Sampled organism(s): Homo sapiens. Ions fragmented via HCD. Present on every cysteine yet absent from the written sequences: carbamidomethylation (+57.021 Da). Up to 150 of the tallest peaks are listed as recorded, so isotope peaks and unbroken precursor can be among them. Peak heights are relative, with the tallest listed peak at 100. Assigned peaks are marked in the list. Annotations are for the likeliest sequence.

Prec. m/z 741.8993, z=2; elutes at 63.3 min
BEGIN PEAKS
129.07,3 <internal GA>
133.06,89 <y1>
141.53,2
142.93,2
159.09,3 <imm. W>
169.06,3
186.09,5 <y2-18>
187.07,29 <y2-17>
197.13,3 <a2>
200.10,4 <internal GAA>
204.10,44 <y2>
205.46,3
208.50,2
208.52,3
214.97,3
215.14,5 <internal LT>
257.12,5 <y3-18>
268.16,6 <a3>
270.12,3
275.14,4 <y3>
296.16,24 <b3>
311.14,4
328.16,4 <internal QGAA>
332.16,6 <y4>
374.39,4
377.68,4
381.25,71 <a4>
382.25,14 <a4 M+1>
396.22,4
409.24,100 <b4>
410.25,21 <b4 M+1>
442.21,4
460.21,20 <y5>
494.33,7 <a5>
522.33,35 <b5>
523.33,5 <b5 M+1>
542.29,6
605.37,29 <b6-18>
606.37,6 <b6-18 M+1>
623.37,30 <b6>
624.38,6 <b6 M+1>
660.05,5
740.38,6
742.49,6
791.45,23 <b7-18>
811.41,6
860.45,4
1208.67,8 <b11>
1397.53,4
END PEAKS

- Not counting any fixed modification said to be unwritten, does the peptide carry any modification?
  Yes, modified as follows: cyclisation to pyroglutamate on the N-terminus.

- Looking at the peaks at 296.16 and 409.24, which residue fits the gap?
  The spacing comes out at 113.08. That corresponds to leucine or isoleucine (L/I), residue mass 113.08.

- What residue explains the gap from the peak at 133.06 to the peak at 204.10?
  They sit 71.04 apart, and that matches alanine (A) (residue mass 71.04).

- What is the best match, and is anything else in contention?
  [Gln->pyro-Glu]-QLALLTWTLQGAAN, secure

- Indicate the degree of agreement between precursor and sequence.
  With a calculated m/z of 741.9012, the error comes to -2.5 ppm.